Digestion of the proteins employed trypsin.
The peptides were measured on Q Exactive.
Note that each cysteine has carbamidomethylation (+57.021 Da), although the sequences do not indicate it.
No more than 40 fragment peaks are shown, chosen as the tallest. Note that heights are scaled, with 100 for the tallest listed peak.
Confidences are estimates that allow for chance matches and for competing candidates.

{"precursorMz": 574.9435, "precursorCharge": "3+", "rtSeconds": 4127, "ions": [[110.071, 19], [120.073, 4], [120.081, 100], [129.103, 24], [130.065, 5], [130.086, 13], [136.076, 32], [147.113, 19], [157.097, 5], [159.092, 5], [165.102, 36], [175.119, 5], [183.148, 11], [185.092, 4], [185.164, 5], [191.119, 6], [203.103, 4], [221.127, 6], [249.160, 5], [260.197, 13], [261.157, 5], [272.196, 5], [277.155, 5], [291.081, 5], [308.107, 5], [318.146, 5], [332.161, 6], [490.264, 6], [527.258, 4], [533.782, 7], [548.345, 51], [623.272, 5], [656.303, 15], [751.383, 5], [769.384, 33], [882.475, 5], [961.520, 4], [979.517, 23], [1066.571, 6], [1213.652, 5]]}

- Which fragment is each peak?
  * 110.071 = imm H
* 120.081 = imm F
* 129.103 = y1-H2O
* 130.086 = y1-NH3
* 147.113 = y1
* 157.097 = int SP-CO
* 185.092 = int SP
* 203.103 = int TT
* 308.107 = b2
* 332.161 = int FSP
* 490.264 = y8++
* 527.258 = y4
* 533.782 = y9++
* 656.303 = y5
* 751.383 = y6-H2O
* 769.384 = y6
* 882.475 = y7
* 961.520 = y8-H2O
* 979.517 = y8

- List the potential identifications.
  FCTTFSPLLEENHK
Estimated confidence: 0.99
Next best: -

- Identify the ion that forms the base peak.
  The signal at m/z 120.081 corresponds to imm F, namely the immonium ion of phenylalanine.

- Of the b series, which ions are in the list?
  b2.

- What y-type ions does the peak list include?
  y1, y4, y5, y6, y7, y8 and y9.